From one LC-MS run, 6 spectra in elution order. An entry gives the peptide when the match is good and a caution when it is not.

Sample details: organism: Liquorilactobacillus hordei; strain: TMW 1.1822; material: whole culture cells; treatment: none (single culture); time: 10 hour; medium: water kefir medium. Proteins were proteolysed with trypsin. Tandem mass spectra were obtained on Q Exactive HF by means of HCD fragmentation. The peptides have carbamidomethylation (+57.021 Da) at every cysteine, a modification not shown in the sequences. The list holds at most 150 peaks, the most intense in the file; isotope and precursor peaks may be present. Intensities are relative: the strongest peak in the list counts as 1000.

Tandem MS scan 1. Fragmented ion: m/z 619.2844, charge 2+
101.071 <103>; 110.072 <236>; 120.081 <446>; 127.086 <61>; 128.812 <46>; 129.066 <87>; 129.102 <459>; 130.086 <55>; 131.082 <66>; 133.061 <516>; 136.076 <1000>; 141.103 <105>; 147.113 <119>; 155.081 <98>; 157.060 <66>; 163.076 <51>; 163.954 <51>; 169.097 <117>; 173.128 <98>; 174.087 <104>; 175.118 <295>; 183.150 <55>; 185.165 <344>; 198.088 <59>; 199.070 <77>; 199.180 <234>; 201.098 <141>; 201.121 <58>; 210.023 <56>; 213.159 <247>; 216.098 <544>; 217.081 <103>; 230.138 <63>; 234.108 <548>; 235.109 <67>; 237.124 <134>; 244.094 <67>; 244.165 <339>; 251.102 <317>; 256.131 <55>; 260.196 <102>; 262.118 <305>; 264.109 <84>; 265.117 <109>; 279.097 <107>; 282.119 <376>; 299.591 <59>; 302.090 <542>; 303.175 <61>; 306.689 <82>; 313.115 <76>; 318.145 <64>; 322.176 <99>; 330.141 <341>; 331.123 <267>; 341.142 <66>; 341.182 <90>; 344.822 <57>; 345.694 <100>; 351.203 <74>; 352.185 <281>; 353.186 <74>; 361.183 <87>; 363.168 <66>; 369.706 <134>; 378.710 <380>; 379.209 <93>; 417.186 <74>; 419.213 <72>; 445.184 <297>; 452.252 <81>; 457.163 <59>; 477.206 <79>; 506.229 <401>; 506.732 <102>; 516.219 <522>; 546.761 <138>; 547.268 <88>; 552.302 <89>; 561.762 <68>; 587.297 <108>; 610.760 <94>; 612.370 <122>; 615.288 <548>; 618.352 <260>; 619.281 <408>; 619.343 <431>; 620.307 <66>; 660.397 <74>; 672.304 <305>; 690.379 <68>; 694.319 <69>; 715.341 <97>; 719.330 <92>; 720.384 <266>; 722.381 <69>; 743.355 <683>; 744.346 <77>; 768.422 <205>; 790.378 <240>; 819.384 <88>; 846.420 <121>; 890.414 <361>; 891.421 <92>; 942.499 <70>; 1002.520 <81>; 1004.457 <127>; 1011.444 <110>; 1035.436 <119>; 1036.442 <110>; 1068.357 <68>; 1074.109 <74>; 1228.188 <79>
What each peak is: 136.08 is imm Y | 743.36 is b8+ | 234.11 is y2+ | 615.29 is b6+ | 216.10 is y2-H2O+ | 516.22 is b5+ | 133.06 is y1+ | 120.08 is imm F | 619.28 is precursor++ | 282.12 is b3+ | 890.41 is b9+ | 330.14 is y3-H2O+ | 262.12 is int FN | 672.30 is b7+ | 445.18 is b4+ | 331.12 is y3-NH3+ | 110.07 is imm H | 1004.46 is b10+ | 587.30 is a6+ | 101.07 is int GA-CO | 217.08 is y2-NH3+ | 891.42 is b9+ iso1 | 129.07 is int GA | 264.11 is b3-H2O+ | 477.21 is y4-H2O+ | 417.19 is a4+ | 235.11 is int YA | 363.17 is b8-H2O++
Possible identities:
  SGHYAVGAFNTN (prob. 99%)

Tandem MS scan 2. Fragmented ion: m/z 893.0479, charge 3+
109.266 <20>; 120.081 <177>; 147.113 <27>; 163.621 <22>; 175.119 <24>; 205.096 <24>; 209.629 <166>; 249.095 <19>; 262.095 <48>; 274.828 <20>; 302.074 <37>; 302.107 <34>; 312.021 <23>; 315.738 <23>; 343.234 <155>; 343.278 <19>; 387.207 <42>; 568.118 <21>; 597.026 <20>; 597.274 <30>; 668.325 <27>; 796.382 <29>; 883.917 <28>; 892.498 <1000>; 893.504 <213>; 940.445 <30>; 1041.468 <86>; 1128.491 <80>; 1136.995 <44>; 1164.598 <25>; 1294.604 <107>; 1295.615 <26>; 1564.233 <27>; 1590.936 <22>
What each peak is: 120.08 is imm F | 1041.47 is y9+ | 1128.49 is y10+ | 940.45 is y8+ | 597.27 is y4+ | 796.38 is y6+ | 668.33 is y5+ | 175.12 is y1+
Possible identities:
  AGFEGGCLNHEDNFSTGSQAQYMR isolated at M+1 (prob. 85%)
  other (prob. 15%)

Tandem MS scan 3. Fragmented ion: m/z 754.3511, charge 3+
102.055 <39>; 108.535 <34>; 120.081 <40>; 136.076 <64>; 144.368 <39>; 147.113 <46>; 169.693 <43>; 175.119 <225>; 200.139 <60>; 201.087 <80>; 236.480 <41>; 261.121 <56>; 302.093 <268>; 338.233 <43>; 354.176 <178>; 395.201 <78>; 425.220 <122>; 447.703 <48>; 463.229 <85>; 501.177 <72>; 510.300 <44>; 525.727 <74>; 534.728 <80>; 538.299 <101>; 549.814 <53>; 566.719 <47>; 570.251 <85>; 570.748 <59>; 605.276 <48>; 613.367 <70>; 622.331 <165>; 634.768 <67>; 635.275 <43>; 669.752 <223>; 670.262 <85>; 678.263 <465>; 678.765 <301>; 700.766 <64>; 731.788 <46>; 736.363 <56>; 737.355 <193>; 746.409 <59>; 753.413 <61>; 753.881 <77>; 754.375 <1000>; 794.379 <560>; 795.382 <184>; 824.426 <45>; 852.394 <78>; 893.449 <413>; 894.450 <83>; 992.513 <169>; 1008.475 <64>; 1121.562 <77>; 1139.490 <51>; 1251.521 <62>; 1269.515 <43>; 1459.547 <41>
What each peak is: 794.38 is y7+ | 678.26 is b5-NH3+ | 893.45 is y8+ | 175.12 is y1+ | 737.36 is y6+ | 795.38 is y7+ iso1 | 992.51 is y9+ | 622.33 is y5+ | 570.25 is b9++ | 894.45 is y8+ iso1 | 201.09 is int EA | 534.73 is b8++ | 395.20 is y3+ | 1121.56 is y10+ | 525.73 is b8-H2O++ | 634.77 is b10++ | 136.08 is imm Y | 1251.52 is b10-NH3+ | 570.75 is b9++ iso1 | 1139.49 is b9+ | 635.28 is b10++ iso1 | 120.08 is imm F | 102.06 is imm E
Possible identities:
  QWEHNPFEAEVVGDNIYGR isolated at M+1 (prob. 99%)

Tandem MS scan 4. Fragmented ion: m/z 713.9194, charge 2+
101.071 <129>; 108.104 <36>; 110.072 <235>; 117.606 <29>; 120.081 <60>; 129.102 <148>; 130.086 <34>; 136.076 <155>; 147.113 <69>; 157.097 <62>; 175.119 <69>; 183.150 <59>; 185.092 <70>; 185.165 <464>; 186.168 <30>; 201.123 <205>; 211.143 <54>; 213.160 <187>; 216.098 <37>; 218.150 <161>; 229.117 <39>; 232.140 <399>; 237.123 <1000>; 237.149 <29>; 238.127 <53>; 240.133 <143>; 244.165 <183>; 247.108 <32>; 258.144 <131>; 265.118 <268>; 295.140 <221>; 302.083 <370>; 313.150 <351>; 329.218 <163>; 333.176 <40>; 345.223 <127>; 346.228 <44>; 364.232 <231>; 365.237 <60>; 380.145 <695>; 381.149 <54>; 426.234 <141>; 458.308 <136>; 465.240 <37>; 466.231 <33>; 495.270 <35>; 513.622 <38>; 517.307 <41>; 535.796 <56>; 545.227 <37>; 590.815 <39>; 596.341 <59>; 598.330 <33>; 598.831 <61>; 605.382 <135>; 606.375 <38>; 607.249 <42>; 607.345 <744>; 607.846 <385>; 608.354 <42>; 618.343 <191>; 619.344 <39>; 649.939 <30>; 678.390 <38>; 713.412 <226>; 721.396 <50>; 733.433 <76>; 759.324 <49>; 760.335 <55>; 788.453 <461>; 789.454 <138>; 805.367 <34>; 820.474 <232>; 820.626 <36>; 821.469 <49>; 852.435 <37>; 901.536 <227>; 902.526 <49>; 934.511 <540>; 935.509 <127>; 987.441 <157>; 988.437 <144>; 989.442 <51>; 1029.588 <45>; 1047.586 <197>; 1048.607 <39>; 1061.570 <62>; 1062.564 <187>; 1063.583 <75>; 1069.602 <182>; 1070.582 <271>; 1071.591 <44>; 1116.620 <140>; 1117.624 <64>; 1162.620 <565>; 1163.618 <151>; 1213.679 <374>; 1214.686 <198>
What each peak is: 607.35 is y12++ | 185.17 is a2+ | 788.45 is y8+ | 607.85 is y12++ iso1 | 1213.68 is y12+ | 313.15 is int PSQ | 901.54 is y9+ | 295.14 is int PSQ-H2O | 201.12 is y2-NH3+ | 1214.69 is y12+ iso1 | 618.34 is y6+ | 213.16 is b2+ | 218.15 is y2+ | 129.10 is y1-H2O+ | 426.23 is int IPSQ | 1116.62 is y11+ | 789.45 is y8+ iso1 | 101.07 is imm Q | 147.11 is y1+ | 1117.62 is y11+ iso1 | 598.83 is y12-NH3++ | 596.34 is int PSQLGI | 1029.59 is y10+ | 333.18 is y3+ | 619.34 is y6+ iso1 | 678.39 is b7-NH3+ | 130.09 is y1-NH3+ | 598.33 is y12-H2O++ | 186.17 is a2+ iso1
Possible identities:
  VIPSQLGITLADAK isolated at M+1 (prob. 99%)

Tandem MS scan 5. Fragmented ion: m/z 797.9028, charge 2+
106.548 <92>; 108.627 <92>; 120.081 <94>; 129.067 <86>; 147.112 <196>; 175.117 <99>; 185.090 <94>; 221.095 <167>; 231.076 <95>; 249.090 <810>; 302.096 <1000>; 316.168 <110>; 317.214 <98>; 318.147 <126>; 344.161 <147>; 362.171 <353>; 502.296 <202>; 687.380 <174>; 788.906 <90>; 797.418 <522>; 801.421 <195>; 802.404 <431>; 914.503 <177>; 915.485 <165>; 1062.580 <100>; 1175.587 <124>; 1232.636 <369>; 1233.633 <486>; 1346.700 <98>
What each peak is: 249.09 is b2+ | 1233.63 is y12+ | 802.40 is y8+ | 362.17 is b3+ | 502.30 is y5+ | 147.11 is y1+ | 687.38 is y7+ | 221.10 is a2+ | 915.49 is y9+ | 344.16 is b3-H2O+ | 317.21 is y3+ | 1346.70 is y13+ | 231.08 is b2-H2O+ | 185.09 is b2-CH4SO+ | 120.08 is imm F
Possible identities:
  M(ox)TIGNFLN(deam)GQGQGIK (prob. 80%)
  M(ox)TIGNFLNGQGQGIK isolated at M+1 (prob. 10%)
  M(ox)TIGN(deam)FLNGQGQGIK (prob. 5%)

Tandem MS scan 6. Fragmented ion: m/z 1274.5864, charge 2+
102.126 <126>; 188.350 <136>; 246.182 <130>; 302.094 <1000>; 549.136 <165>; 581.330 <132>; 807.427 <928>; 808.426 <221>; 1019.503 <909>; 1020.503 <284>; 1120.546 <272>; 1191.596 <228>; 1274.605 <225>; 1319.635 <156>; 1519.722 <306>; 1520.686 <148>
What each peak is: 807.43 is y7+ | 1019.50 is y9+ | 1519.72 is y14+ | 1020.50 is y9+ iso1 | 1120.55 is y10+ | 1191.60 is y11+ | 808.43 is y7+ iso1 | 1319.64 is y12+ | 581.33 is y5+ | 246.18 is y2+
Possible identities:
  GAGFSNFTM(ox)VAEQATPDPEFSTVK isolated at M+1 (prob. 80%)
  GAGFSN(deam)FTM(ox)VAEQATPDPEFSTVK (prob. 10%)
The 1 Da shift has two readings: isotope or deamidation.